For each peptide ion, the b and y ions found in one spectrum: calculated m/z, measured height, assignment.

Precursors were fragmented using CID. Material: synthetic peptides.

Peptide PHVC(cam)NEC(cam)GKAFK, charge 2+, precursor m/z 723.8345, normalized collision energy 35
<pre>
235.12 <639> = b2,
294.18 <90> = y2,
334.19 <160> = b3,
365.22 <180> = y3,
477.68 <40> = b8++,
493.31 <60> = y4,
494.22 <100> = b4,
541.73 <70> = b9++,
550.33 <110> = y5,
557.24 <40> = y9++,
577.25 <390> = b10++,
606.78 <270> = y10++,
608.26 <280> = b5,
650.78 <999> = b11++,
675.31 <909> = y11++,
710.37 <230> = y6,
737.30 <140> = b6,
839.41 <120> = y7,
897.33 <100> = b7,
953.45 <120> = y8,
954.36 <210> = b8,
1082.45 <240> = b9,
1113.48 <769> = y9,
1153.49 <110> = b10,
1212.55 <619> = y10,
1300.56 <120> = b11,
1349.61 <20> = y11
</pre>

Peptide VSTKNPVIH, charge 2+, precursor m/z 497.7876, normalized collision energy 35
<pre>
156.08 <559> = y1,
187.11 <50> = b2,
269.16 <380> = y2,
314.18 <10> = b6++,
354.21 <80> = y6++,
363.71 <20> = b7++,
368.23 <30> = y3,
404.74 <579> = y7++,
416.25 <60> = b4,
420.25 <40> = b8++,
448.25 <779> = y8++,
465.28 <410> = y4,
530.29 <220> = b5,
579.32 <539> = y5,
627.35 <30> = b6,
707.42 <150> = y6,
726.41 <320> = b7,
808.47 <220> = y7,
839.50 <999> = b8,
895.50 <50> = y8
</pre>

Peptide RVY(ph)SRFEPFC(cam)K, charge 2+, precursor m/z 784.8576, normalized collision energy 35
<pre>
256.18 <20> = b2,
307.14 <100> = y2,
340.66 <10> = y5++,
371.67 <10> = b5++,
454.21 <40> = y3,
492.24 <20> = y7++,
499.21 <30> = b3,
509.73 <90> = b7++,
535.76 <30> = y8++,
551.26 <759> = y4,
558.26 <20> = b8++,
586.24 <50> = b4,
631.79 <280> = b9++,
657.27 <60> = y9++,
680.31 <150> = y5,
706.81 <100> = y10++,
711.80 <879> = b10++,
742.34 <240> = b5,
827.38 <80> = y6,
889.41 <100> = b6,
983.48 <60> = y7,
1018.45 <999> = b7,
1070.51 <30> = y8,
1115.50 <30> = b8,
1262.57 <130> = b9,
1313.54 <10> = y9,
1412.61 <20> = y10,
1422.60 <20> = b10
</pre>

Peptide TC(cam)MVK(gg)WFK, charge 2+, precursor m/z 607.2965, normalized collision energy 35
<pre>
262.09 <360> = b2,
294.18 <110> = y2,
361.70 <10> = y4++,
393.13 <260> = b3,
460.71 <20> = b6++,
476.76 <40> = y6++,
480.26 <400> = y3,
492.19 <140> = b4,
534.24 <20> = b7++,
556.77 <250> = y7++,
722.40 <629> = y4,
734.33 <230> = b5,
821.47 <470> = y5,
920.41 <140> = b6,
952.51 <999> = y6,
1067.48 <230> = b7,
1112.54 <10> = y7
</pre>